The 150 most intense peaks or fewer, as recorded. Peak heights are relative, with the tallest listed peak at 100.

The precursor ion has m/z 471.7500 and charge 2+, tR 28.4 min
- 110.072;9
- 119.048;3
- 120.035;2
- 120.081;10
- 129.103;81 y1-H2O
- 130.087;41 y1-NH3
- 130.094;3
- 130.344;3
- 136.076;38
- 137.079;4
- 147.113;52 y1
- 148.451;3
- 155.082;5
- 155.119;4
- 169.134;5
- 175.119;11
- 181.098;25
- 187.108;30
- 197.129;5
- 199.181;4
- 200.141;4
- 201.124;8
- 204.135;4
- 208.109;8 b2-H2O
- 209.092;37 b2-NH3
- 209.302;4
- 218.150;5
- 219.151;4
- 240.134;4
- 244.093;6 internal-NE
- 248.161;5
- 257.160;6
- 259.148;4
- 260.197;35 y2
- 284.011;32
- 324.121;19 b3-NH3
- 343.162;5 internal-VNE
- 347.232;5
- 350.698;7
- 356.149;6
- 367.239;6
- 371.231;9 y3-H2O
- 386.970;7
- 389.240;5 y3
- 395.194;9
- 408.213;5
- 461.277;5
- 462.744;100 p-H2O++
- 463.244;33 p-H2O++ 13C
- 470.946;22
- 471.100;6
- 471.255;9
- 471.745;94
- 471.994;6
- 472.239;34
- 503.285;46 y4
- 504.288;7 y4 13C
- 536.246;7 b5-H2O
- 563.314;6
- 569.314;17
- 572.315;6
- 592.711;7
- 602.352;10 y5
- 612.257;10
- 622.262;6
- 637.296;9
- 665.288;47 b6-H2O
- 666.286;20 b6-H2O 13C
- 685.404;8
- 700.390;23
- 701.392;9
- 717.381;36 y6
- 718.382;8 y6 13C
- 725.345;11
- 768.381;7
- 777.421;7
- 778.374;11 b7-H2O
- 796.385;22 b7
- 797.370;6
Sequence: QPDVNELK (confidence 99%)
PTMs: none | Error: +3.9 ppm | Matched intensity: 52% | Organism: Homo sapiens | Order not shown by the fragments: Q1-P2

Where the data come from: The sample is from Homo sapiens. Digestion was done with trypsin. Note that fragmentation was by HCD.